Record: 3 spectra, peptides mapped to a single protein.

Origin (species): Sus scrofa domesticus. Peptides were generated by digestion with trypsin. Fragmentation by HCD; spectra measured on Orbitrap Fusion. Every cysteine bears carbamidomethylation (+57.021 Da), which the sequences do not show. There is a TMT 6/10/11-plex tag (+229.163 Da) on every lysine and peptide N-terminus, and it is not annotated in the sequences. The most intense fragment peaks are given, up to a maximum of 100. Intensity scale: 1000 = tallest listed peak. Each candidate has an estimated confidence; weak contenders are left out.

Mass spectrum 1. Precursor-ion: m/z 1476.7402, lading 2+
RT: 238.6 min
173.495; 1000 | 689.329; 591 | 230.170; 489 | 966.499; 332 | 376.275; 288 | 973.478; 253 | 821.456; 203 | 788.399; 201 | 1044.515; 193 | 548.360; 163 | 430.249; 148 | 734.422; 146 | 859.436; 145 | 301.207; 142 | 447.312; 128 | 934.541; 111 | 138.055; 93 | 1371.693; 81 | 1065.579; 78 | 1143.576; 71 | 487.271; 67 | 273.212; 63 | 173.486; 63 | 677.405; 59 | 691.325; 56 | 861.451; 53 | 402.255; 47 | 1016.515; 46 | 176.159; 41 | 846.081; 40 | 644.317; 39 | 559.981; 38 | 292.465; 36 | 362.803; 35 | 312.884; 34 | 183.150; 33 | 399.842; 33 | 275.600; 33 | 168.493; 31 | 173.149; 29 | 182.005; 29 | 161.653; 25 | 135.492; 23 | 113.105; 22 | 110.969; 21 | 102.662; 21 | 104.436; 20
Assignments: y1 +K 376.28 | y2 +A 447.31 | y3 +T 548.36 | y4 +E 677.41 | y5 +G 734.42 | y6 +S 821.46 | y7 +L 934.54 | y8 +M 1065.58 | b1 +A 301.21 | b2 +E 430.25 | b3 +G 487.27 | b5 +SD 689.33 | b6 +V 788.40 | b7 +A 859.44 | b8 +N 973.48 | b9 +A 1044.52 | b10 +V 1143.58 | b12 +LD 1371.69 | a1 273.21 | a2 402.26 | a9 1016.52 | cleaved tag 230.17
ID: AEGSDVANAVLDGADCIMLSGETAK (near certain)

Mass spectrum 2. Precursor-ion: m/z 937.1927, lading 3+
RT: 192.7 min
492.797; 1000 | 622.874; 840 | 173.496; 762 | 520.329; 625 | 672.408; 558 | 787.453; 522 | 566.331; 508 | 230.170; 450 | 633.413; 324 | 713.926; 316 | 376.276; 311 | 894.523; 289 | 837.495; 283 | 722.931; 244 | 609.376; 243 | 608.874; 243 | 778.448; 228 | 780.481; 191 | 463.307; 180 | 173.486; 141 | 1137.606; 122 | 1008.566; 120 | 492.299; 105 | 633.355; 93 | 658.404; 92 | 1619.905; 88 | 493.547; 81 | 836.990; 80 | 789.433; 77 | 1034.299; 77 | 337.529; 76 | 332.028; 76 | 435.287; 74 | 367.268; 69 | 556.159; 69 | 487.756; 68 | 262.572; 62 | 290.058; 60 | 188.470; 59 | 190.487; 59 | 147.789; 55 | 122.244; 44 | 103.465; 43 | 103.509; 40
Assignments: y1 +K 376.28 | y2 +S 463.31 | y3 +G 520.33 | y4 +L 633.41 | y5 +F 780.48 | y6 +G 837.50 | y7 +G 894.52 | y8 +N 1008.57 | y9 +E 1137.61 | b4++ 435.29 | b5++ +D 492.80 | b6++ +F 566.33 | b7++ +L 622.87 | b8++ +V 672.41 | b9++ +T 722.93 | b10++ +E 787.45 | b11++ +V 836.99 | b9-H2O++ 713.93 | b10-H2O++ 778.45 | cleaved tag 230.17
ID: QKGPDFLVTEVENGGFLGSK (near certain)

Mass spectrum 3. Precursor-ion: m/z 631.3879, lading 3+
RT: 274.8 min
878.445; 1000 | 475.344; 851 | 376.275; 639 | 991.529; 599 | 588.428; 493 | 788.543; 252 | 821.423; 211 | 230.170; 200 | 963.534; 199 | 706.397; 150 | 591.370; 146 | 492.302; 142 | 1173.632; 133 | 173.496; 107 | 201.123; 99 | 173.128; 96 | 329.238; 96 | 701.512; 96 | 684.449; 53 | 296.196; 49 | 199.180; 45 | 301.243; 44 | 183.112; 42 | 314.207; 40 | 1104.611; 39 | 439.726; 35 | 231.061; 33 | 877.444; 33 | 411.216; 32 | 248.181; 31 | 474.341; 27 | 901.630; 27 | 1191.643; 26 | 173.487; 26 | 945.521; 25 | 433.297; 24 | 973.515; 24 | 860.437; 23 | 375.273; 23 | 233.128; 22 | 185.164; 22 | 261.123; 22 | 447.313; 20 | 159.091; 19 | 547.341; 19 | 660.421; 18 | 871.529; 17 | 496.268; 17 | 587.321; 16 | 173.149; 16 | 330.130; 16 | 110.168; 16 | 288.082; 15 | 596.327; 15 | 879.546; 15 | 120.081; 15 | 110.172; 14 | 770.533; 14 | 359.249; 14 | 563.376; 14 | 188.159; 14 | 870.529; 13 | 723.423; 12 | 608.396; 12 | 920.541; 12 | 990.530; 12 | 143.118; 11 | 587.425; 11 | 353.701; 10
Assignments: y1 +K 376.28 | y2 +V 475.34 | y3 +L 588.43 | y4 +L 701.51 | y5 +S 788.54 | y6 +I 901.63 | b1 +V 329.24 | b2 +Y 492.30 | b3 +V 591.37 | b4 +D 706.40 | b5 +D 821.42 | b6 +G 878.45 | b7 +L 991.53 | b8 +I 1104.61 | b9 +S 1191.64 | y1-NH3 359.25 | y5-H2O 770.53 | b6-H2O 860.44 | b7-H2O 973.52 | b9-H2O 1173.63 | a1 301.24 | a3 563.38 | a7 963.53 | internal IS-CO 173.13 | internal IS-H2O 183.11 | internal IS 201.12 | internal DD 231.06 | internal DDG 288.08 | internal LIS-H2O 296.20 | internal LIS 314.21 | internal VDD 330.13 | cleaved tag 230.17
ID: VYVDDGLISLLVK (near certain)

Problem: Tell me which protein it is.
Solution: Pyruvate kinase (PKM, A0A0B8S031).

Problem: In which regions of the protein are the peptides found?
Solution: VYVDDGLISLLVK (174-186), QKGPDFLVTEVENGGFLGSK (187-206), AEGSDVANAVLDGADCIMLSGETAK (343-367).

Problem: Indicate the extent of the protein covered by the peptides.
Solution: 58/531 residues (11%).